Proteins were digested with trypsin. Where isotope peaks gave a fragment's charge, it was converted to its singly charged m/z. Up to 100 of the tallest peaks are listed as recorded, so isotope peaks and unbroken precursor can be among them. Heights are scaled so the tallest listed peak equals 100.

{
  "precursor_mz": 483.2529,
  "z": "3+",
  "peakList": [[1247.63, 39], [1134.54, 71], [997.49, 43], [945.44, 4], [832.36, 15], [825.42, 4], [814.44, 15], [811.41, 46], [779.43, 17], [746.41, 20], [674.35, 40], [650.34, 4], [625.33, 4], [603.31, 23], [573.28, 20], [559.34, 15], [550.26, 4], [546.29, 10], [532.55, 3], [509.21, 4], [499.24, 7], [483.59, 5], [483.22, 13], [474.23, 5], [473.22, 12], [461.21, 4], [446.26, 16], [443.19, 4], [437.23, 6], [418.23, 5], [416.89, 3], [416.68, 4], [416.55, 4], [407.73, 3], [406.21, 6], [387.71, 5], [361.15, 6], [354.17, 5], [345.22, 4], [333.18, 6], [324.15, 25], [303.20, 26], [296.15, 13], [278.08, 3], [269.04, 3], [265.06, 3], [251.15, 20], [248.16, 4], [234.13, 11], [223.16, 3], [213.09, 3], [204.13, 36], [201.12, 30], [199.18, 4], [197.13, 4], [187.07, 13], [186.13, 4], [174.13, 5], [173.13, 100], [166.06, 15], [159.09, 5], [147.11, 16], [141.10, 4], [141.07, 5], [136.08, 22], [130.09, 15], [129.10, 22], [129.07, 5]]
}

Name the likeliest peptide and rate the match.
SLIHWHAGQDVGK
Confidence: 99%
Not ruled out: none found

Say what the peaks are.
  129.07 int AG
  129.10 y1-H2O
  130.09 y1-NH3
  147.11 y1
  159.09 W immonium
  173.13 a2
  174.13 a2 13C
  186.13 y2-H2O
  201.12 b2
  204.13 y2
  223.16 int IH-CO
  251.15 int IH
  296.15 int HW-CO
  303.20 y3
  324.15 int HW
  387.71 b6²⁺
  406.21 y8²⁺
  416.55 y11³⁺
  418.23 y4
  437.23 int IHW
  461.21 int HWH
  499.24 y9²⁺
  546.29 y5
  573.28 b10²⁺
  603.31 y6
  674.35 y7
  811.41 y8
  997.49 y9
  1134.54 y10
  1247.63 y11